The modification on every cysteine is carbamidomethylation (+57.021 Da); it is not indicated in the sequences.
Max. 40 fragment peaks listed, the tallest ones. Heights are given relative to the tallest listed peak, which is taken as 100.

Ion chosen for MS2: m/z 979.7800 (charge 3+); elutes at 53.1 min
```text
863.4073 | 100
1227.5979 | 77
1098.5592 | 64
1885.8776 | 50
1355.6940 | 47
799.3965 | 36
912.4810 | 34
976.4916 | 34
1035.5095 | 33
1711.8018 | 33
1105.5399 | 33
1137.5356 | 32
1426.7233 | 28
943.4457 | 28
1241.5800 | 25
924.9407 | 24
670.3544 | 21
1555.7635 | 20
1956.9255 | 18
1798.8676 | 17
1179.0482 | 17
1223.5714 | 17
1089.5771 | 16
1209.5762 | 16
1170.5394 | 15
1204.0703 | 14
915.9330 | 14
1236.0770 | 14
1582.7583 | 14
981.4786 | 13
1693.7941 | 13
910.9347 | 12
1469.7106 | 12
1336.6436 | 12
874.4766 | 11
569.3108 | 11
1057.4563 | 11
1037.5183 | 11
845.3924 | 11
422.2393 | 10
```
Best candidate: AMSLNM(ox)GM(ox)LASNEEAKEWIETFGFAK
Reliability: 0.55
Close rivals: AM(ox)SLNMGM(ox)LASNEEAKEWIETFGFAK (0.30); another sequence or form (0.15)
Too few site-determining ions to place the modification firmly.
Protein match: Uncharacterized protein (PPAR00522_LOCUS8147, A0A6U0UXS4)
Protein positions: 177-202
Precursor neutral mass: 2936.318 Da
Explained peaks for the leading candidate:
y4	422.2393
y5	569.3108
y6	670.3544
y7	799.3965
y8	912.4810
y16++	943.4457
y18++	1035.5095
y9	1098.5592
y20-CH4SO++	1105.5399
y20++	1137.5356
y10-H2O	1209.5762
y10	1227.5979
y11	1355.6940
y12	1426.7233
y13	1555.7635
y15	1798.8676
y16	1885.8776
y17	1956.9255

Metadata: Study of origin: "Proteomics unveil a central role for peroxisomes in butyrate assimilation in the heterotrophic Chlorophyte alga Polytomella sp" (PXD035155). Taxonomy: Polytomella sp. SAG 198.80. The sample: strain: SAG 198.80; material: cells; medium: HBP medium with butyrate (1 gC/L); time: exponential growth phase. Enzyme: trypsin. Note that the instrument was Q Exactive HF.